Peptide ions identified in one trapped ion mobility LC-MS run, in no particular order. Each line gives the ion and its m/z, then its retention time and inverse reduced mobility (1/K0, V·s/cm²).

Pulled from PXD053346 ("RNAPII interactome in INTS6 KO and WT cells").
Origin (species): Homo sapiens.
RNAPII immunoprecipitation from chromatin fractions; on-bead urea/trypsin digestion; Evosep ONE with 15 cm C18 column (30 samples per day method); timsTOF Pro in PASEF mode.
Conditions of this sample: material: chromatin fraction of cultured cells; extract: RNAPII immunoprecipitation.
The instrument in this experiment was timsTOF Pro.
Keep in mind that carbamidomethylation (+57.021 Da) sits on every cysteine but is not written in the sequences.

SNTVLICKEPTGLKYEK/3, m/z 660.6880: 17.2 min, 1/K0 0.900
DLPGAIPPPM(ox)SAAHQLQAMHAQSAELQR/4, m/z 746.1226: 26.6 min, 1/K0 0.970
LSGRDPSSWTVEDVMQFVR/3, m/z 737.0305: 40.8 min, 1/K0 0.880
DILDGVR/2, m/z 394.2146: 21.6 min, 1/K0 0.733
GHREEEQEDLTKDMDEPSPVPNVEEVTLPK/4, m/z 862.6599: 26.5 min, 1/K0 0.849
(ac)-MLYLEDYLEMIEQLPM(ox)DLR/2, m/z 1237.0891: 43.2 min, 1/K0 1.350
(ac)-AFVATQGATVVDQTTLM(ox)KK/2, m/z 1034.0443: 30.7 min, 1/K0 1.285
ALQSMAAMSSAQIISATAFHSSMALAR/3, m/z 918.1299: 39.7 min, 1/K0 1.103
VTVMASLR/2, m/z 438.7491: 19.3 min, 1/K0 0.788
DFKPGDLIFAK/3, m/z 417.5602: 31.1 min, 1/K0 0.783
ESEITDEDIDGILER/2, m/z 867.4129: 31.0 min, 1/K0 1.058
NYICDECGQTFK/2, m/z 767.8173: 17.8 min, 1/K0 0.976
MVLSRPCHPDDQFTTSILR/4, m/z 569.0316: 24.4 min, 1/K0 0.837
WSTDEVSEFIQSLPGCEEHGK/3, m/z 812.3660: 38.3 min, 1/K0 0.958
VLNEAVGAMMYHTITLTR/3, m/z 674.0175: 34.8 min, 1/K0 0.902
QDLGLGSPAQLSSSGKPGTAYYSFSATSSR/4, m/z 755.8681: 28.0 min, 1/K0 1.013
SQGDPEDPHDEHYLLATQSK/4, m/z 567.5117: 16.0 min, 1/K0 0.846
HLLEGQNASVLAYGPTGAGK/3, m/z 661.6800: 22.9 min, 1/K0 0.932
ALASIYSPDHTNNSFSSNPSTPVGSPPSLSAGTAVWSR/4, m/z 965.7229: 32.0 min, 1/K0 1.070
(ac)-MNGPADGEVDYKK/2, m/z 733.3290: 16.0 min, 1/K0 0.950
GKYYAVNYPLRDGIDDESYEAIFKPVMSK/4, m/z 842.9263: 32.5 min, 1/K0 1.025
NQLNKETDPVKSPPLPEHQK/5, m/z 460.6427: 12.9 min, 1/K0 0.767
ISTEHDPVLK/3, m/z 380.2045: 11.4 min, 1/K0 0.688
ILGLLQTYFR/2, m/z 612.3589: 40.0 min, 1/K0 0.928
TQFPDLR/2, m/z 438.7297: 20.5 min, 1/K0 0.784
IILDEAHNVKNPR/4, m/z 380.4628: 13.2 min, 1/K0 0.726
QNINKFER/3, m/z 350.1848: 8.8 min, 1/K0 0.670
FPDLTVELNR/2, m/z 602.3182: 31.3 min, 1/K0 0.904
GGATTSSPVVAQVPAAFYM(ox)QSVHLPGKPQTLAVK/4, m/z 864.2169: 31.2 min, 1/K0 1.047
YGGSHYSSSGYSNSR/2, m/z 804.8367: 8.1 min, 1/K0 0.985
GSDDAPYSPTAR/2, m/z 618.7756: 11.7 min, 1/K0 0.875
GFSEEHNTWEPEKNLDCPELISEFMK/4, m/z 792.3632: 35.1 min, 1/K0 0.981
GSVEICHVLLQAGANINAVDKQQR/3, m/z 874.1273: 30.5 min, 1/K0 1.089
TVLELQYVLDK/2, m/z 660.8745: 34.3 min, 1/K0 0.948
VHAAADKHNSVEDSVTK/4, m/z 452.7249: 6.5 min, 1/K0 0.749
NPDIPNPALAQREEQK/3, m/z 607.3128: 17.3 min, 1/K0 0.879
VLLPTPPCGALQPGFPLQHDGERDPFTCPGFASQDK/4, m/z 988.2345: 35.7 min, 1/K0 0.946
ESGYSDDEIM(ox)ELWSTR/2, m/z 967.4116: 32.7 min, 1/K0 1.102
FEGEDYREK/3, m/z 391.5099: 9.3 min, 1/K0 0.702
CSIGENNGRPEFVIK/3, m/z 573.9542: 20.4 min, 1/K0 0.856
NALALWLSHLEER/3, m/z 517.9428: 39.2 min, 1/K0 0.820
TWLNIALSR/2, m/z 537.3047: 33.3 min, 1/K0 0.854
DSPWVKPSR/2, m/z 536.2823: 12.9 min, 1/K0 0.856
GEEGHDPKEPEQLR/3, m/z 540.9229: 8.4 min, 1/K0 0.818
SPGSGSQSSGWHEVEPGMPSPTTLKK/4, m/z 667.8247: 19.9 min, 1/K0 0.913
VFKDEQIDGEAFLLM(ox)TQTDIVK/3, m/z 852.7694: 34.7 min, 1/K0 0.937
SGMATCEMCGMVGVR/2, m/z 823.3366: 23.5 min, 1/K0 1.020
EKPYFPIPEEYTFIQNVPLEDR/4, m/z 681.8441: 39.7 min, 1/K0 0.916
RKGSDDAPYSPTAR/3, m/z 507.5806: 7.4 min, 1/K0 0.784
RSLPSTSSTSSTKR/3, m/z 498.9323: 5.7 min, 1/K0 0.789
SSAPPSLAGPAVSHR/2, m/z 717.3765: 13.9 min, 1/K0 0.945
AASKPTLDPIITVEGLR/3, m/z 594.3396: 30.8 min, 1/K0 0.803
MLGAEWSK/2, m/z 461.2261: 19.5 min, 1/K0 0.790
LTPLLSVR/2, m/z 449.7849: 25.8 min, 1/K0 0.802
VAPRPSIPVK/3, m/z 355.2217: 13.5 min, 1/K0 0.736
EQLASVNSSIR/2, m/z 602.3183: 15.8 min, 1/K0 0.882
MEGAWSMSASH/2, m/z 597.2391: 19.8 min, 1/K0 0.869
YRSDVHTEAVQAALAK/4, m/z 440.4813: 15.5 min, 1/K0 0.751
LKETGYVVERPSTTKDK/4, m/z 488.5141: 10.2 min, 1/K0 0.775
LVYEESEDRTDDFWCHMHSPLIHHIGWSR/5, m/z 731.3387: 29.0 min, 1/K0 0.939
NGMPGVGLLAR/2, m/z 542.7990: 27.6 min, 1/K0 0.870
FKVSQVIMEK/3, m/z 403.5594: 20.7 min, 1/K0 0.754
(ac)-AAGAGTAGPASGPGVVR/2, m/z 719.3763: 18.5 min, 1/K0 1.005
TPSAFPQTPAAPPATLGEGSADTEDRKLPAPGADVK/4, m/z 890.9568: 25.0 min, 1/K0 1.055
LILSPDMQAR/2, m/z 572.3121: 23.8 min, 1/K0 0.855
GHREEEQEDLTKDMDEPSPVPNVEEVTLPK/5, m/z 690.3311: 26.5 min, 1/K0 0.959
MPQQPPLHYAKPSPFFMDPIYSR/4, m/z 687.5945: 31.1 min, 1/K0 0.956
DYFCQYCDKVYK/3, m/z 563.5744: 20.9 min, 1/K0 0.814